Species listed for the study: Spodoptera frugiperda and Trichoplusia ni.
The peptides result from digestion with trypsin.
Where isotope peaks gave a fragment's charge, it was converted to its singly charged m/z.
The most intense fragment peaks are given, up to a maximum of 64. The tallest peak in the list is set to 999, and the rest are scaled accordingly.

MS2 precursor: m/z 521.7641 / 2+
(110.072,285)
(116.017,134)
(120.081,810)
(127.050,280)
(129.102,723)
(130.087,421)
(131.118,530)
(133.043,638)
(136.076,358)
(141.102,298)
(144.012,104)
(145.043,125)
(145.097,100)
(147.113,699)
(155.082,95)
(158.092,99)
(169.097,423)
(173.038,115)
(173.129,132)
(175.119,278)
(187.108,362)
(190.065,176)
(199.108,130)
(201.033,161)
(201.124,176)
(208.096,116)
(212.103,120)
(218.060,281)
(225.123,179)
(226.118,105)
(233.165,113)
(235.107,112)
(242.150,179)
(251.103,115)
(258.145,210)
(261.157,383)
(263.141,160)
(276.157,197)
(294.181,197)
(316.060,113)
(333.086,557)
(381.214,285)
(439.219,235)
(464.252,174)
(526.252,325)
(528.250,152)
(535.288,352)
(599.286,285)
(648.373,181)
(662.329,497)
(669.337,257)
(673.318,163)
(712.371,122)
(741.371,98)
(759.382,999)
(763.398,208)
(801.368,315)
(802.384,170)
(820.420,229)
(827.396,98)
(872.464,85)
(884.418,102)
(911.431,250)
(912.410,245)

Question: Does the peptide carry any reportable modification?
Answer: No, nothing to report.

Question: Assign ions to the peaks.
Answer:
147.113: y1 +K
276.157: y2 +E
439.219: y3 +Y
526.252: y4 +S
673.318: y5 +F
242.150: b2 +IQ
129.102: y1-H2O
130.087: y1-NH3
258.145: y2-H2O
911.431: y8-H2O
912.410: y8-NH3
225.123: b2-NH3
120.081: imm. F
136.076: imm. Y

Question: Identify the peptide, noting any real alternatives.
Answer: IQGAFSYEK (confidence 0.99)